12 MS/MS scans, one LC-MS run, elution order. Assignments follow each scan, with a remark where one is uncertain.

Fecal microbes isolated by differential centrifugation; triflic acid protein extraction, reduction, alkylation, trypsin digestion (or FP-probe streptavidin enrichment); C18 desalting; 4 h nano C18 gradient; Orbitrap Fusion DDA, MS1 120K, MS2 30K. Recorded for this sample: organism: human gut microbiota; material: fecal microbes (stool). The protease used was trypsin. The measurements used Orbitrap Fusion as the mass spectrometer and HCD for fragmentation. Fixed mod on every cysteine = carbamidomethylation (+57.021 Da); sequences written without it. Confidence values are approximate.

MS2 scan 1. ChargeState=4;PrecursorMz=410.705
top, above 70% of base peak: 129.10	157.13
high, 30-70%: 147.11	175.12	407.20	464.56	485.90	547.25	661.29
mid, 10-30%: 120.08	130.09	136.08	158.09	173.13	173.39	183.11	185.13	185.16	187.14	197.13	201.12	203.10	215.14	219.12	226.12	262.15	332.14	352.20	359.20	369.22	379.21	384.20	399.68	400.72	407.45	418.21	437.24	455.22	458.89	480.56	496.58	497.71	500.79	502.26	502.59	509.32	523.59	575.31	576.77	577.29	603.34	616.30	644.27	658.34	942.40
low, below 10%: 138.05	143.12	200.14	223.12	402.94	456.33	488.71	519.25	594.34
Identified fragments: no assignments
Assignment: unassigned

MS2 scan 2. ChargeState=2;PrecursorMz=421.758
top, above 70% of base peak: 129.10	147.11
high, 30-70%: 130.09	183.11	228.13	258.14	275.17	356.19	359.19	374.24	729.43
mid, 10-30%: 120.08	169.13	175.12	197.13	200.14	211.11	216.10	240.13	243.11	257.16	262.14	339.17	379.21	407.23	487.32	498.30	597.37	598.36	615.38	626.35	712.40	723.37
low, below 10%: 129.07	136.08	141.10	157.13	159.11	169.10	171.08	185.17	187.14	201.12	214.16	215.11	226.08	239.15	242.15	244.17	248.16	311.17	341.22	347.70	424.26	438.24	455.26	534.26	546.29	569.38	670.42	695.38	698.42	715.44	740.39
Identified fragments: 129.10 y1-H2O, 147.11 y1, 374.24 y3, 228.13 b2, 729.43 y6, 130.09 y1-NH3, 356.19 b3, 211.11 b2-NH3, 487.32 y4, 598.36 y5-NH3, 615.38 y5, 339.17 b3-NH3, 712.40 y6-NH3, 200.14 a2, 341.22 int(LIN), 244.17 y4(2+)
Assignment: LNQLINK, medium, 80%

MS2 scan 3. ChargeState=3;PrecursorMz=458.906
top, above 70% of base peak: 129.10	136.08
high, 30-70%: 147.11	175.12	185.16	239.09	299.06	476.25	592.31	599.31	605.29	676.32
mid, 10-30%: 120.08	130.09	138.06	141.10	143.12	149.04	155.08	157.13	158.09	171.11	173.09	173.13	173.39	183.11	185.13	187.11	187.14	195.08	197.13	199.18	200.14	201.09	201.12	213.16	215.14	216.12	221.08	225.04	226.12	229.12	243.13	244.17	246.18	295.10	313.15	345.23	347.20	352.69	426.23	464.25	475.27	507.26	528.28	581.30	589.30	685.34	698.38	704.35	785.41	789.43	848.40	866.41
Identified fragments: 175.12 y1, 676.32 y6, 599.31 b6, 605.29 y5, 476.25 y4, 347.20 y3, 120.08 b2-H2O(2+), 528.28 b5, 698.38 b7, 158.09 y1-NH3, 581.30 b6-H2O
Assignment: KQAAEAVAEEATR isolated at M+1, high, 99%
Formula: C56H96N18O22

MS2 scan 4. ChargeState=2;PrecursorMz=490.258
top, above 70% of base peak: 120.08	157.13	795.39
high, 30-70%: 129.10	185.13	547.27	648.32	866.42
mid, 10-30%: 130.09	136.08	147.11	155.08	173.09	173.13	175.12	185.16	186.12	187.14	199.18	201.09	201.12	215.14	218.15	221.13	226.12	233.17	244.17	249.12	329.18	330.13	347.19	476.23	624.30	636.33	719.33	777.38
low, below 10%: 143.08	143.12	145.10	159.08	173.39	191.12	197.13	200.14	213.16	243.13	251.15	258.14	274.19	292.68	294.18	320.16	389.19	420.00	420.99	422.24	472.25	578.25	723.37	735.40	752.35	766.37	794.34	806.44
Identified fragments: no assignments
Assignment: unknown

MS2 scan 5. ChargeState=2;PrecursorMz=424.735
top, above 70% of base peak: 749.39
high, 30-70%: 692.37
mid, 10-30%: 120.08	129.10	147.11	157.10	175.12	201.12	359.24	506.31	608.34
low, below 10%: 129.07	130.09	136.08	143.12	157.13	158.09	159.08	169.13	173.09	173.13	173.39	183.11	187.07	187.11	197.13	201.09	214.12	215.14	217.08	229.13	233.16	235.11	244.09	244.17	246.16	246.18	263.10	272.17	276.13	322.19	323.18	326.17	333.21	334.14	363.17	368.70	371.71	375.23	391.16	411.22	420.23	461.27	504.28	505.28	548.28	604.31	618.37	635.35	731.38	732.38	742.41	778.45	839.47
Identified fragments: 749.39 y7, 692.37 y6, 506.31 y4, 175.12 y1, 120.08 immonium F, 129.10 a2, 157.10 b2, 359.24 y3, 246.16 y2, 244.09 int(GGE), 635.35 y5, 214.12 b3, 334.14 int(GEF), 187.07 int(GE), 159.08 int(GE-CO), 229.13 y2-NH3, 158.09 y1-NH3, 391.16 int(GGEF), 731.38 y7-H2O
Assignment: VGGEFLAR, high, 99%
Formula: C38H61N11O11

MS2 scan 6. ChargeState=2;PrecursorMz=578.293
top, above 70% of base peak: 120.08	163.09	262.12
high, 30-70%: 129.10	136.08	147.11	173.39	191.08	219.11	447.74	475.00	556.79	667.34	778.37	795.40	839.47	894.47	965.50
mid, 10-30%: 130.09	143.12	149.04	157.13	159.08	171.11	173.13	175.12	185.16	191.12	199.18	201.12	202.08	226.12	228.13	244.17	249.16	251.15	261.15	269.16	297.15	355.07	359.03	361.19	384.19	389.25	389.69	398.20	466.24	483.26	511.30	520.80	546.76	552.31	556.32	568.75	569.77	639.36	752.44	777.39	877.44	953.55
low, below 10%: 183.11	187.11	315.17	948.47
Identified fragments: 262.12 b2, 120.08 immonium F, 163.09 a1, 191.08 b1, 795.40 y6, 129.10 y1-H2O, 894.47 y7, 667.34 y5, 778.37 y6-NH3, 447.74 y7(2+), 136.08 immonium Y, 965.50 y8, 147.11 y1, 552.31 y4, 483.26 y8(2+), 398.20 y6(2+), 130.09 y1-NH3, 228.13 int(VQ), 777.39 y6-H2O, 143.12 int(AV-CO), 389.69 y6-NH3(2+), 361.19 b3, 389.25 y3, 877.44 y7-NH3, 569.77 prec-NH3(2+), 171.11 int(AV)
Assignment: [+43.0058]-FAVQDYNKK, fairly high, 90%
Formula: C52H78N14O16

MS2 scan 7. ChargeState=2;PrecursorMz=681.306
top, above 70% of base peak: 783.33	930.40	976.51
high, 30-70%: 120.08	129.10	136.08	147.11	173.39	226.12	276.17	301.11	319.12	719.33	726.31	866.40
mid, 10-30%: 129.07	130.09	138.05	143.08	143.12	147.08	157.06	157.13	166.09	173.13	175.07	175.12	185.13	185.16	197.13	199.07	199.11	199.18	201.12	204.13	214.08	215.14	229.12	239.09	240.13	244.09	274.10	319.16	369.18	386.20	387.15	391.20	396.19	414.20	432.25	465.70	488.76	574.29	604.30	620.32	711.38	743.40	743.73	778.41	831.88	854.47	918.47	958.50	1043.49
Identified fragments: 930.40 y8, 783.33 y7, 301.11 b4-H2O, 129.10 y1-H2O, 136.08 immonium Y, 120.08 immonium F, 319.12 b4, 147.11 y1, 866.40 y8-CH4SO, 719.33 y7-CH4SO, 726.31 y6, 319.16 y3, 130.09 y1-NH3, 214.08 b3-H2O, 1043.49 y9, 414.20 b5-H2O, 465.70 y8(2+), 147.08 a2, 175.07 b2, 157.06 b2-H2O, 204.13 y2
Assignment: SSGSIFGPM[+15.9949]YDGK, fairly high, 95%
Formula: C59H88N14O21S
Specificity: one end was not made by the enzyme

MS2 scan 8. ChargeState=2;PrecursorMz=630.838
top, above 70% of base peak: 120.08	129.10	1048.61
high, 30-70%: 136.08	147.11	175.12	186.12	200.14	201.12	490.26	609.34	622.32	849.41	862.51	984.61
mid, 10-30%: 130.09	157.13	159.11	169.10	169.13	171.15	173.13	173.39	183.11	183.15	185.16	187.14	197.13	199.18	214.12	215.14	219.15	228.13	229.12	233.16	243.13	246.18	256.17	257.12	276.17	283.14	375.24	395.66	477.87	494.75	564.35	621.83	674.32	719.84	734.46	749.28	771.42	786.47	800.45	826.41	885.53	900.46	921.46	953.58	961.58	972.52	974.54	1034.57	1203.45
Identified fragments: 120.08 immonium F, 622.32 prec-NH3(2+), 175.12 y1, 490.26 y4, 849.41 y7, 771.42 b6, 621.83 prec-H2O(2+), 256.17 b2, 900.46 b7, 494.75 y8-NH3(2+)
Assignment: [+43.0058]-VLRPFDEVSR, medium, 75%

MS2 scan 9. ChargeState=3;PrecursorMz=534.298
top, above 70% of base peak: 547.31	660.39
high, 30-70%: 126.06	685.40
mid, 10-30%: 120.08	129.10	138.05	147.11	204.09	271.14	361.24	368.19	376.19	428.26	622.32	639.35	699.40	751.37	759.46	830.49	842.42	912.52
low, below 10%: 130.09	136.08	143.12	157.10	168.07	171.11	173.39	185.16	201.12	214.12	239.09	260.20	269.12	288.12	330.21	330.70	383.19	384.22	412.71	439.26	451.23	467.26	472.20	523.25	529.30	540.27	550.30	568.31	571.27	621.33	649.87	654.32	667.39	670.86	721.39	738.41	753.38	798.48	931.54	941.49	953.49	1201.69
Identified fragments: no assignments
Assignment: none found

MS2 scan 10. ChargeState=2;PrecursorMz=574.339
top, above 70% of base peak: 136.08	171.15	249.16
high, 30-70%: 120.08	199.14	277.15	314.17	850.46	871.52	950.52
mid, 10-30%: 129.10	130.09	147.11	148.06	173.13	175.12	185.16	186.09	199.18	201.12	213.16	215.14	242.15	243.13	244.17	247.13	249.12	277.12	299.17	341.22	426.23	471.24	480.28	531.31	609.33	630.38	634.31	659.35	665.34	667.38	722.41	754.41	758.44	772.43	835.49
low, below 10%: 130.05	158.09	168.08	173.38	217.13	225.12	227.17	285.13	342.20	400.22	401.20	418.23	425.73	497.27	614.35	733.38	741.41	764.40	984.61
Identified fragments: 136.08 immonium Y, 249.16 a2, 277.15 b2, 871.52 y7, 630.38 y5, 758.44 y6, 129.10 y1-H2O, 531.31 y4, 147.11 y1, 130.09 y1-NH3, 341.22 int(LQV), 741.41 y6-NH3, 401.20 y3-NH3, 984.61 y8, 418.23 y3, 400.22 y3-H2O
Assignment: YLLQVLQE[+14.0157]K, fairly high, 90%
Formula: C54H90N12O15

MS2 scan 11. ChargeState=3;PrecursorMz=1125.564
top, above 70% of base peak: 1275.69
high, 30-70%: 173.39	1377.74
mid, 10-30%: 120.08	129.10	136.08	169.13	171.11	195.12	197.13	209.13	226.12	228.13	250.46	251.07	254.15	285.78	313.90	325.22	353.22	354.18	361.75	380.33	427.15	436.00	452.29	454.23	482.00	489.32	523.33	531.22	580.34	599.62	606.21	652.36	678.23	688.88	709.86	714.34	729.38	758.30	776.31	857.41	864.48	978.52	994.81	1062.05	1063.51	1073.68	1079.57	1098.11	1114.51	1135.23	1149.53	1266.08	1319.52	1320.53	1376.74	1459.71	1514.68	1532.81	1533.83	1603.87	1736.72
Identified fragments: 1275.69 y12, 1377.74 y13 M+1, 254.15 int(PVG), 864.48 y8, 1319.52 b12, 353.22 int(PVGV), 978.52 y9, 1376.74 y13, 688.88 y13(2+), 776.31 b7, 1079.57 y10, 606.21 b5, 1532.81 y15, 452.29 int(PVGVV), 129.10 y1-H2O, 228.13 int(VAG), 1603.87 y16, 758.30 b7-H2O, 523.33 int(PVGVVA), 120.08 immonium F
Assignment: EDDVM[+15.9949]GIDEVAEPVGVVAGVTPVTNPTSTAIFK isolated at M+1, fairly high, 90%
Formula: C147H237N35O53S

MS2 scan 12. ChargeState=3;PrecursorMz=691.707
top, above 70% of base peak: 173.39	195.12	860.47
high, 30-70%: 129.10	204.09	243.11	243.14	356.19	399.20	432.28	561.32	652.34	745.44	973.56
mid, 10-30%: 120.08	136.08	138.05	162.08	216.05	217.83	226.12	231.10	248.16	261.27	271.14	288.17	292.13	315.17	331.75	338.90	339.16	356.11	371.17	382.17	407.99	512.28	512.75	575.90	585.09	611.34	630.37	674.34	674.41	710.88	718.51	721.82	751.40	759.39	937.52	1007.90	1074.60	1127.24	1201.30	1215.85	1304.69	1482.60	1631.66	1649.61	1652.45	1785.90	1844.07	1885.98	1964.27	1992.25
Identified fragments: 860.47 y8, 399.20 b3, 129.10 a1, 432.28 y4, 973.56 y9, 243.14 a2, 561.32 y5, 356.19 int(NQI), 745.44 y7, 652.34 b6-H2O, 1304.69 y12, 512.28 b4, 248.16 y2, 271.14 b2, 1074.60 y10, 674.41 y6, 382.17 b3-NH3, 751.40 b7-H2O
Assignment: [+43.0058]-LNQIGTVTETLDAIELATK, fairly high, 85%
Formula: C89H153N23O33